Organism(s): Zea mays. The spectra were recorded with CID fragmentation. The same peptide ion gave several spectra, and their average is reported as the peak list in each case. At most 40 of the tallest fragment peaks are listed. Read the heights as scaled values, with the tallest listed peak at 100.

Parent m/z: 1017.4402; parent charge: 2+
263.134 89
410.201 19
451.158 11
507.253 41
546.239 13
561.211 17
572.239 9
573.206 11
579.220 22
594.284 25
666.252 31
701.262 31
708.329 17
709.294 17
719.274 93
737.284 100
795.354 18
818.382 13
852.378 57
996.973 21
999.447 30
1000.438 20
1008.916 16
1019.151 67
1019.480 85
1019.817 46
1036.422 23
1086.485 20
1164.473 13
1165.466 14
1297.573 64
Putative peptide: SMMTQSAPNSFGSNSPFPF
Assignment confidence: 0.99
Cleavages seen: 13 of 18; Order not fixed by the main ion series: S1-T4, P8-N9, P18-F19
Peak labels: b7 = 737.284 | b7-H2O = 719.274 | y2 = 263.134 | y12 = 1297.573 | y8 = 852.378 | y4 = 507.253 | b6 = 666.252 | y9 = 999.447 | y5 = 594.284 | b5 = 579.220 | y9+i = 1000.438 | y10 = 1086.485 | y3 = 410.201 | y7 = 795.354 | a7 = 709.294 | y6 = 708.329 | b5-H2O = 561.211 | precursor-NH3²⁺ = 1008.916 | b11-NH3 = 1165.466 | b11-H2O = 1164.473 | b4 = 451.158